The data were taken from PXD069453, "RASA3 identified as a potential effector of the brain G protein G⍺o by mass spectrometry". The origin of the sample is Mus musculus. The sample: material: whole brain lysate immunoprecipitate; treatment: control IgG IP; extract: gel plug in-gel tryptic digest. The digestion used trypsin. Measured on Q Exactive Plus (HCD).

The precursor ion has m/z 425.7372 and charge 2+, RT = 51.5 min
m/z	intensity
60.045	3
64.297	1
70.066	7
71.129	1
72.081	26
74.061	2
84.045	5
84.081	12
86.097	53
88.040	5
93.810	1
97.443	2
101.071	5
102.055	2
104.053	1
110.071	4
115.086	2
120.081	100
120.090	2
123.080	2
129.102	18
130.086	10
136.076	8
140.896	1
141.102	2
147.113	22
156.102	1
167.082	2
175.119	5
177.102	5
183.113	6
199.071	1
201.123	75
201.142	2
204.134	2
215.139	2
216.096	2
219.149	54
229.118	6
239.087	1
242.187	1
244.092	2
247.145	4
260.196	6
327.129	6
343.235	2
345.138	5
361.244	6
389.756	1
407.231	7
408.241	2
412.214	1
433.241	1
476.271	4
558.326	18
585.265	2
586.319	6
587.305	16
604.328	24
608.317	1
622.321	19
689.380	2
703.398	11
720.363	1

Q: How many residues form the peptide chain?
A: 7 residues in total.

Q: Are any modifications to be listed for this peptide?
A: Negative.

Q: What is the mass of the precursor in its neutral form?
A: By the relation M = (m/z − 1.00728) × 2, M is 849.460 Da.

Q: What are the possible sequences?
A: FVQDTLK
Certainty: almost certain

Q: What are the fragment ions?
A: 72.081 (imm. V), 74.061 (imm. T), 84.045 (imm. Q-17), 84.081 (imm. K-17), 86.097 (imm. L/I), 88.040 (imm. D), 101.071 (imm. Q), 120.081 (imm. F), 129.102 (y1-18), 130.086 (y1-17), 147.113 (y1), 215.139 (internal TL), 216.096 (internal QD-28), 219.149 (a2), 242.187 (y2-18), 244.092 (internal QD), 247.145 (b2), 260.196 (y2), 327.129 (internal QDT-18), 343.235 (y3-18), 345.138 (internal QDT), 361.244 (y3), 476.271 (y4), 586.319 (y5-18), 587.305 (y5-17), 604.328 (y5), 703.398 (y6)

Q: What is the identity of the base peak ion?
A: m/z 120.081 is identified as imm. F, representing the immonium ion of phenylalanine.

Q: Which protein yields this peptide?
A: Trafficking protein particle complex subunit 3 (Trappc3, O55013), residues 150 to 156.

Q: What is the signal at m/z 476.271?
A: The ion y4 gives the peak at m/z 476.271; it corresponds to the last 4 residues (DTLK), charge 1+.